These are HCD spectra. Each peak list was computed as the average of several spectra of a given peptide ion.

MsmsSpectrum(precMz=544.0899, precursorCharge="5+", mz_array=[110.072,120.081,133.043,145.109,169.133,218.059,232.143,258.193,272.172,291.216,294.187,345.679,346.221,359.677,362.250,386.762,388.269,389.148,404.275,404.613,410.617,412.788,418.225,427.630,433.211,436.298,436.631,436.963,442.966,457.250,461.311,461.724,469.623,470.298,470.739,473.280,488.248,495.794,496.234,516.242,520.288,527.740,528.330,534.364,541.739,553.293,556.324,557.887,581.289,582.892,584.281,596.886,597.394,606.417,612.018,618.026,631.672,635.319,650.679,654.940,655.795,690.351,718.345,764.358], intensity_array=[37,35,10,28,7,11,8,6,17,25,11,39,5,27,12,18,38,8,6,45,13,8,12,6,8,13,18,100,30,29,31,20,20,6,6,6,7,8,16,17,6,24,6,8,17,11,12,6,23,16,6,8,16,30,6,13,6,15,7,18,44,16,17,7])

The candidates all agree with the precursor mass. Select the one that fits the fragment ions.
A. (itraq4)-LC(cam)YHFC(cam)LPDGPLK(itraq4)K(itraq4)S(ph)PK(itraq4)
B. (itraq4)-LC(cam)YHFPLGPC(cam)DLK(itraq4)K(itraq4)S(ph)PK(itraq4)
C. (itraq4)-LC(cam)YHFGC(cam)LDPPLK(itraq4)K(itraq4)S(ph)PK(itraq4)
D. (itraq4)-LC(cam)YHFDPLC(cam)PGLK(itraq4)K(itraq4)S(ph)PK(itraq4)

Answer: C

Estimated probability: 0.99
Peak labels: immonium H at 110.072, immonium F at 120.081, immonium C(cam) at 133.043, cleaved tag at 145.109, b_1 at 258.193, y_1 at 291.216, b_4++ at 359.677, y_2 at 388.269, internal C(cam)LD at 389.148, b_2 at 418.225, b_5++ at 433.211, b_6++ at 461.724, y_8+++ at 469.623, b_7++ at 541.739, a_3 at 553.293, y_6-H3PO4++ at 557.887, b_3 at 581.289, y_7-H3PO4++ at 606.417, y_8-H3PO4++ at 654.940, b_9++ at 655.795, a_4 at 690.351, b_4 at 718.345